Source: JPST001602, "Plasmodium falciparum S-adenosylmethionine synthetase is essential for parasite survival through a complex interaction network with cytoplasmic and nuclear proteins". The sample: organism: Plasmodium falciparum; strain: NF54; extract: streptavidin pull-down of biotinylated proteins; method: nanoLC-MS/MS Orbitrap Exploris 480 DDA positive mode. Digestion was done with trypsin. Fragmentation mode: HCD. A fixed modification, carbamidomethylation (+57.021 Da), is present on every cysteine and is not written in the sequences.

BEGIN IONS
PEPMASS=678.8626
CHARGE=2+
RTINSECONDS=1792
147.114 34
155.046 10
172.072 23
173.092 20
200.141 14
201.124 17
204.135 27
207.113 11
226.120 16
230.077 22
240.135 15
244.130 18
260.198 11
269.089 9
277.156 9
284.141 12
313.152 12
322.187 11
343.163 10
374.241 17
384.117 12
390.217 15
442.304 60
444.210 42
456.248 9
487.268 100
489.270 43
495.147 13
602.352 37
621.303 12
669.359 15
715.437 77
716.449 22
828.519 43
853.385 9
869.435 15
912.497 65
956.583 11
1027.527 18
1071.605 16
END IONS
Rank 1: GNNDQILLDNLK (99%)
Chemical formula: C57H97N17O21
Monoisotopic mass: 1355.7045 Da
Error: +4.5 ppm
Backbone bonds with an ion: 10 of 11
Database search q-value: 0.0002
Precursor neutral mass: 1355.711 Da
Assigned peaks: y1 = 147.11, y2 = 260.20, y3 = 374.24, y4 = 489.27, y5 = 602.35, y6 = 715.44, y7 = 828.52, y8 = 956.58, y9 = 1071.61, b2 = 172.07, b2-NH3 = 155.05, b3-NH3 = 269.09, b4-NH3 = 384.12, int(LDN) = 343.16, int(LLDN) = 456.25